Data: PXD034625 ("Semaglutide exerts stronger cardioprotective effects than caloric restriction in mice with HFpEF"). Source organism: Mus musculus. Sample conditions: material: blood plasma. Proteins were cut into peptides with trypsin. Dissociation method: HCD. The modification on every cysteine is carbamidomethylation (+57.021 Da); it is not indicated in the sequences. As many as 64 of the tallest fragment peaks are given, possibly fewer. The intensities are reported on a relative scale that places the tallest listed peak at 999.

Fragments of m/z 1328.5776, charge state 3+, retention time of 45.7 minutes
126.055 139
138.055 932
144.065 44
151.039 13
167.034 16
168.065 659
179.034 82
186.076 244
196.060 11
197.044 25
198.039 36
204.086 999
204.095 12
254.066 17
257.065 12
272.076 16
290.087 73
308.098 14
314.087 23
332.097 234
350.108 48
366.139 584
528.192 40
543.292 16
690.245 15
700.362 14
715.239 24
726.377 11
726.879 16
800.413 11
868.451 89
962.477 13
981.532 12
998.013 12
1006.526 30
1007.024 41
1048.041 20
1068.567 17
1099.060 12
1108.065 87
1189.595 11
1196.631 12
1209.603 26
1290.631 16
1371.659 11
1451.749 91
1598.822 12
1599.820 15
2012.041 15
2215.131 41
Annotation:
700.362	y6
868.451	y8 +PA
981.532	y9 +L
1068.567	y10 +S
1196.631	y11 +Q
1451.749	y14 +PSA
726.377	y14++
1598.822	y15 +F
543.292	b5-H2O
138.055	HexNAc fragment oxonium
144.065	HexNAc fragment oxonium
168.065	HexNAc-2H2O oxonium
186.076	HexNAc-H2O oxonium
204.086	HexNAc oxonium
290.087	NeuGc-H2O oxonium
308.098	NeuGc oxonium
366.139	HexHexNAc oxonium
528.192	Hex2HexNAc oxonium
1006.526	Y0++
1108.065	Y1++
1209.603	Y2++
1290.631	Y3++
1371.659	Y4++
2012.041	Y0
2215.131	Y1
726.879	y14++ 13C
1007.024	Y0++ 13C
1599.820	y15 13C
Sequence: VNLSFPSAQSLPASDTHLK plus an N-glycan near 1971 Da; its composition is open, taking the precursor as the M+1 isotope peak
Reliability: highly likely
Alternatives: none found
Neutral mass: 3982.711 Da